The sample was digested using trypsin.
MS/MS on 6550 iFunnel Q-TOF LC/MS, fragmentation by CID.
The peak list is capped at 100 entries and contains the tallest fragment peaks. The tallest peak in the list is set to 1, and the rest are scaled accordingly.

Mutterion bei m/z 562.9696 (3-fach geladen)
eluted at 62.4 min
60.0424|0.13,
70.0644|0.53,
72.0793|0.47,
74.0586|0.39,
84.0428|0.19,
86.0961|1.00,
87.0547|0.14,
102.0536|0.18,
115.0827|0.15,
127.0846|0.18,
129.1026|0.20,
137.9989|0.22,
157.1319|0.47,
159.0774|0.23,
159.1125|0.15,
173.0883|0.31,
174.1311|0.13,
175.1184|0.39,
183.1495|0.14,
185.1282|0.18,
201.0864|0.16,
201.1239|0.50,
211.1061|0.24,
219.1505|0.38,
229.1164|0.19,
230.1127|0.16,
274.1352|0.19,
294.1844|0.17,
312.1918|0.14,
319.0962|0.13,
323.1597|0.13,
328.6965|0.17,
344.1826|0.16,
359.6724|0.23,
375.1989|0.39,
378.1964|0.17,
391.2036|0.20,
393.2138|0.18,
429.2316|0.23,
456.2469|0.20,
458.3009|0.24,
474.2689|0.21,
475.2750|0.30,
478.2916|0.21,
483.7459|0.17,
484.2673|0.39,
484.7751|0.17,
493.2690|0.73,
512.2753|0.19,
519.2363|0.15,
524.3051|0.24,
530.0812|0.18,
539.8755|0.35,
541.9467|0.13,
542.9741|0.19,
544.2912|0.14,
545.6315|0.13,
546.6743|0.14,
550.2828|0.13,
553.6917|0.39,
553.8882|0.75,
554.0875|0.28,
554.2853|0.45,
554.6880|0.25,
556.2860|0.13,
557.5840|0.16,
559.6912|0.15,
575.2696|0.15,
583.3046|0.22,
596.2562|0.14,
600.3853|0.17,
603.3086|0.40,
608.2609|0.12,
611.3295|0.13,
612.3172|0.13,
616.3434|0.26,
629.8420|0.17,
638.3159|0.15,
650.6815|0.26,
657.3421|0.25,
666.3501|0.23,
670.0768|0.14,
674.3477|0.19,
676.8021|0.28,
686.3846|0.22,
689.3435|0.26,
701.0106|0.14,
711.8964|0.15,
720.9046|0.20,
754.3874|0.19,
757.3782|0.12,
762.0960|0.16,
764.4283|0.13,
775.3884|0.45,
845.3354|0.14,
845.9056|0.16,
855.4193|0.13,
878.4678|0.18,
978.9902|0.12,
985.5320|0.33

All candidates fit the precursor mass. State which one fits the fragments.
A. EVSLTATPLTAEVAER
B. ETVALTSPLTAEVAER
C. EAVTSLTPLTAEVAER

Option A. For the b and y ions, the match counts are 12 for A, 8 for B and 9 for C.

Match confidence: very high
Peak labels:
ion	m/z
imm P	70.06
imm V	72.08
imm T	74.06
imm L/I	86.10
a1+	102.05
y1+	175.12
a2+	201.12
b2-H2O+	211.11
b2+	229.12
int(TPL)	312.19
y3+	375.20
b4+	429.23
y4+	474.27
y9-H2O++	484.27
y9++	493.27
b5-H2O+	512.28
b6-H2O+	583.30
y5+	603.31
y12++	629.84
y6+	674.35
y13++	686.38
y7-H2O+	757.38
y7+	775.39
y9+	985.53